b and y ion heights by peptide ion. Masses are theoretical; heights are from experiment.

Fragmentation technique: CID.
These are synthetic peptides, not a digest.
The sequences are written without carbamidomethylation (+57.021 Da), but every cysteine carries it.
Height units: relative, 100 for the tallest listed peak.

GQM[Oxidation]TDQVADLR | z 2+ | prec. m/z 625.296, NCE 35
- 175.119:1 y1
- 186.087:8 b2
- 287.171:1 y5(2+)
- 288.203:79 y2
- 333.123:12 b3
- 351.201:1 y6(2+)
- 403.230:52 y3
- 434.170:8 b4
- 459.238:1 y8(2+)
- 474.267:74 y4
- 532.756:100 y9(2+)
- 549.197:16 b5
- 573.336:37 y5
- 596.785:4 y10(2+)
- 677.256:11 b6
- 701.394:33 y6
- 776.324:35 b7
- 816.421:35 y7
- 847.361:29 b8
- 917.469:63 y8
- 962.388:36 b9
- 1064.504:52 y9
- 1075.472:16 b10
- 1192.563:1 y10

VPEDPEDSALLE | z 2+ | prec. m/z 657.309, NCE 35
- 197.128:1 b2
- 261.145:26 y2
- 326.171:1 b3
- 374.229:5 y3
- 441.198:4 b4
- 445.266:2 y4
- 532.298:3 y5
- 538.251:1 b5
- 647.325:3 y6
- 667.293:2 b6
- 776.367:2 y7
- 782.320:5 b7
- 869.352:4 b8
- 873.420:3 y8
- 940.389:21 b9
- 988.447:1 y9
- 1053.474:100 b10
- 1166.558:36 b11

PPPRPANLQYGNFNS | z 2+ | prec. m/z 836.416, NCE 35
- 365.703:1 b7(2+)
- 367.161:1 y3
- 422.245:1 b8(2+)
- 448.267:8 b4
- 481.204:1 y4
- 486.275:3 b9(2+)
- 538.226:2 y5
- 545.319:1 b5
- 567.806:3 b10(2+)
- 596.317:5 b11(2+)
- 616.357:4 b6
- 653.339:20 b12(2+)
- 690.836:1 y12(2+)
- 701.289:11 y6
- 726.873:25 b13(2+)
- 730.399:14 b7
- 739.363:22 y13(2+)
- 783.894:33 b14(2+)
- 787.889:100 y14(2+)
- 829.348:1 y7
- 843.484:5 b8
- 942.432:2 y8
- 971.542:32 b9
- 1056.474:1 y9
- 1127.512:1 y10
- 1134.605:18 b10
- 1191.627:7 b11
- 1224.564:9 y11
- 1305.670:4 b12
- 1380.666:1 y12
- 1452.738:2 b13
- 1477.718:13 y13
- 1566.781:1 b14
- 1574.771:2 y14

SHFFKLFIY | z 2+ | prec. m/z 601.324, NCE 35
- 182.081:3 y1
- 225.098:52 b2
- 260.121:1 b4(2+)
- 295.165:14 y2
- 324.169:1 b5(2+)
- 342.210:1 y5(2+)
- 372.167:36 b3
- 380.711:3 b6(2+)
- 415.744:1 y6(2+)
- 442.234:2 y3
- 454.245:10 b7(2+)
- 489.278:1 y7(2+)
- 510.787:100 b8(2+)
- 519.235:15 b4
- 555.318:4 y4
- 557.808:17 y8(2+)
- 647.330:6 b5
- 683.413:13 y5
- 760.414:15 b6
- 830.481:37 y6
- 907.482:32 b7
- 977.549:87 y7
- 1020.567:17 b8

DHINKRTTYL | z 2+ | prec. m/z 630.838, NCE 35
- 253.093:18 b2
- 295.165:2 y2
- 327.184:1 y5(2+)
- 366.177:10 b3
- 382.712:1 b6(2+)
- 391.232:1 y6(2+)
- 396.213:1 y3
- 433.236:1 b7(2+)
- 448.253:1 y7(2+)
- 480.220:3 b4
- 483.759:5 b8(2+)
- 497.261:1 y4
- 504.795:4 y8(2+)
- 565.291:30 b9(2+)
- 573.325:100 y9(2+)
- 608.315:4 b5
- 653.362:8 y5
- 764.416:5 b6
- 781.457:6 y6
- 865.464:1 b7
- 895.500:28 y7
- 966.512:1 b8
- 1008.584:18 y8
- 1129.575:1 b9